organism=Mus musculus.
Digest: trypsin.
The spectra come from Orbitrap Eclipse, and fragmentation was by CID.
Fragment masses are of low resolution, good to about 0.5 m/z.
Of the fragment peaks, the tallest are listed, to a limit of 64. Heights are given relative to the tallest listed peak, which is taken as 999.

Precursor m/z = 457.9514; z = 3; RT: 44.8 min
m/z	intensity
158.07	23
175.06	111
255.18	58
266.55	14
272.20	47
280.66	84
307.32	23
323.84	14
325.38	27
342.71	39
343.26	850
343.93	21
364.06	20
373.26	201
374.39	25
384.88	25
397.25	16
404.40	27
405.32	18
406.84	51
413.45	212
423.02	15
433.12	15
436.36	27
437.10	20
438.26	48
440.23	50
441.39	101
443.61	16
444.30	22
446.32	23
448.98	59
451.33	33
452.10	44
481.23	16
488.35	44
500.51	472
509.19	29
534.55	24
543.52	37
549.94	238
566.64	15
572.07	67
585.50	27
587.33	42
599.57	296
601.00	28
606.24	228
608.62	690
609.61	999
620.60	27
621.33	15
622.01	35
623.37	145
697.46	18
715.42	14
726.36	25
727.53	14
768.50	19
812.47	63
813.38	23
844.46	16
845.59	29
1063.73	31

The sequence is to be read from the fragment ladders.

Precursor m/z 457.9514 at 3+ works out to 1370.832 Da neutral mass.

From the C-terminus, the y series, with water plus one proton (19.018) as its origin:
y1 175.06: +156.04 = R
y3 373.26: +198.20 = a gap (could be P + T, or V + V, in either order)
y4 488.35: +115.09 = D
y5 587.33: +98.98 = V
y? 715.42: +128.09 = a gap (could be Q, or A + G, in either order)
y? 812.47: +97.05 = P
The whole peptide (MH+) lies 559.37 above the last y ion, matching a gap (could be R + V, after taking off the terminal +304.21, in either order)

What the steps support is (559.37 Da)P(128.09 Da)VD(198.20 Da)R; they leave the rest open.

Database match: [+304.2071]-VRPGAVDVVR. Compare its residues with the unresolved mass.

559.37 Da is [+304.2071]-VR, whose residues add up to 559.377.
128.09 Da is GA, whose residues add up to 128.059.
198.20 Da is VV, whose residues add up to 198.137.
The whole peptide comes to 1370.832 Da, against 1370.832 measured.

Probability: 0.99
Peak assignments:
- 158.07: y1-NH3
- 175.06: y1
- 280.66: b2 2+
- 373.26: y3
- 374.39: y3 iso1
- 404.40: b1
- 406.84: y8 2+
- 488.35: y4
- 500.51: b7 2+
- 549.94: b8 2+
- 587.33: y5
- 599.57: b9 2+
- 715.42: y7
- 812.47: y8
- 813.38: y8 iso1